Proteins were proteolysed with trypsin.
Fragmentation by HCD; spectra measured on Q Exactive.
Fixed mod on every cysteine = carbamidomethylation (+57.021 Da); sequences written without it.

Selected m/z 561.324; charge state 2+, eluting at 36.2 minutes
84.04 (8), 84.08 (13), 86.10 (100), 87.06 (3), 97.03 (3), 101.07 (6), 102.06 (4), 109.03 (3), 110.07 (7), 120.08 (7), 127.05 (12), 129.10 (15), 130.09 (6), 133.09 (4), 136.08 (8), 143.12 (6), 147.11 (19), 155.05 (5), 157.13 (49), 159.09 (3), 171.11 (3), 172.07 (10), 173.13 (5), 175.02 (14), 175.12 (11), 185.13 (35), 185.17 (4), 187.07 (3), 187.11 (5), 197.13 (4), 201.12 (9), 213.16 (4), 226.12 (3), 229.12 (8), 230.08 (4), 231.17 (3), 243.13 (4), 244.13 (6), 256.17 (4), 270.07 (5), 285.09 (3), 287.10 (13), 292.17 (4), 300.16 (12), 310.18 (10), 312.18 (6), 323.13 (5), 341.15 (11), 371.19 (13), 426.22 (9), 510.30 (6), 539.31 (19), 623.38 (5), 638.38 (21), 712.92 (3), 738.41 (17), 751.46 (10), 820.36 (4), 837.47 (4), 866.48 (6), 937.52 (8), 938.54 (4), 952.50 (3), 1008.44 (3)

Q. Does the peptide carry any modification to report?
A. No reportable modification.

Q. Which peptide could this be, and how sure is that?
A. ALADIVINHR
Reliability: 99%

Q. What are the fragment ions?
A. 86.10 imm. L/I, 87.06 imm. N, 110.07 imm. H, 157.13 a2, 175.12 y1, 185.13 b2, 185.17 int(IV-CO), 187.07 int(AD), 201.12 int(DI-CO), 213.16 int(IV), 229.12 int(DI), 256.17 b3, 300.16 int(LAD), 312.18 y2, 371.19 b4, 426.22 y3, 539.31 y4, 638.38 y5, 751.46 y6, 866.48 y7, 937.52 y8